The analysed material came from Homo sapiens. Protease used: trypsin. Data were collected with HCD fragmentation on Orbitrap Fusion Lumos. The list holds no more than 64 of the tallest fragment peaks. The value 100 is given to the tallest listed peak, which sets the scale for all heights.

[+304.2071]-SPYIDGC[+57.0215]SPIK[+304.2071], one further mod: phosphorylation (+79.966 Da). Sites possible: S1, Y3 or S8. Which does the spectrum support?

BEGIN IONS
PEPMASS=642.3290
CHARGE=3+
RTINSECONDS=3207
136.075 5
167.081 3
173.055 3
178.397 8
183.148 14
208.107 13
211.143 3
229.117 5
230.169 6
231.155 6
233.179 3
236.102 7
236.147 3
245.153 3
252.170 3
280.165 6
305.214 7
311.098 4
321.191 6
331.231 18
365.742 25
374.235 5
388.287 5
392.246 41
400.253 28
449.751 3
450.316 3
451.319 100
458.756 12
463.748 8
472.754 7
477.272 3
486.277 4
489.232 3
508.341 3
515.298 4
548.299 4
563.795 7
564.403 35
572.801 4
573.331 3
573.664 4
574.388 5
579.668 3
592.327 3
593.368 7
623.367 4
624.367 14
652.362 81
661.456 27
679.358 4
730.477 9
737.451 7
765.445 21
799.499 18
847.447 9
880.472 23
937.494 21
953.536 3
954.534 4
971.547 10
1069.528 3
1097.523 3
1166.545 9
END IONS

S8 carries the modification: [+304.2071]-SPYIDGC[+57.0215]S[+79.9663]PIK[+304.2071]. b3+ at 652.362, b4+ at 765.445 and b5+ at 880.472: consistent with S8, not with Y3. The observation of b1+ at 392.246, b3+ at 652.362 and b5+ at 880.472 is consistent with S8 and inconsistent with S1.

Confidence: confident
Peaks accounted for: {"136.075": "Imm-Y", "173.055": "internal DG", "183.148": "internal PI-CO", "211.143": "internal PI", "229.117": "internal ID", "305.214": "cleaved tag", "331.231": "y3++", "365.742": "y4-H3PO4++", "392.246": "b1+", "451.319": "y1+", "489.232": "internal PYID", "564.403": "y2+", "624.367": "a3+", "652.362": "b3+", "661.456": "y3+", "730.477": "y4-H3PO4+", "737.451": "a4+", "765.445": "b4+", "880.472": "b5+", "937.494": "b6+", "1069.528": "a7+", "1097.523": "b7+", "1166.545": "b8-H3PO4+"}